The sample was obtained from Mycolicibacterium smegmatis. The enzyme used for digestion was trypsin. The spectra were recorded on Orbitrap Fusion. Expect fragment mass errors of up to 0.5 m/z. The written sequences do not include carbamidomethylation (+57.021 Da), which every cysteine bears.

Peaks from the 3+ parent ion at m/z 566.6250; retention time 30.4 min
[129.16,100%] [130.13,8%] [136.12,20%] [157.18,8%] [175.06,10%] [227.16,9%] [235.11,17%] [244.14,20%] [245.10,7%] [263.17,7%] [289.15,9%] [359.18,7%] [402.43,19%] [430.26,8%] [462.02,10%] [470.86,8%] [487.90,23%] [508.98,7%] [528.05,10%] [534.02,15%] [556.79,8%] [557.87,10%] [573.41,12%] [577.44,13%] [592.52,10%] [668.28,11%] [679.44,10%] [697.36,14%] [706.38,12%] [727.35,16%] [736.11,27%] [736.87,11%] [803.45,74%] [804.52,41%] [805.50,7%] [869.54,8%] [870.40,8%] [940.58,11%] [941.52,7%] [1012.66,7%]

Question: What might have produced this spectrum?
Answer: VKDGDATAHPEFAIAR
Posterior probability: 0.99
Alternative assignments: none

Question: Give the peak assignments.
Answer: 175.06 [y1 +R], 359.18 [y3 +IA], 430.26 [y4 +A], 577.44 [y5 +F], 289.15 [y5²⁺], 706.38 [y6 +E], 803.45 [y7 +P], 402.43 [y7²⁺], 940.58 [y8 +H], 470.86 [y8²⁺], 556.79 [y10²⁺ +TA], 592.52 [y11²⁺ +A], 736.11 [y14²⁺ +DGD], 157.18 [y1-H2O], 487.90 [b10-H2O²⁺], 804.52 [y7 isotope], 941.52 [y8 isotope]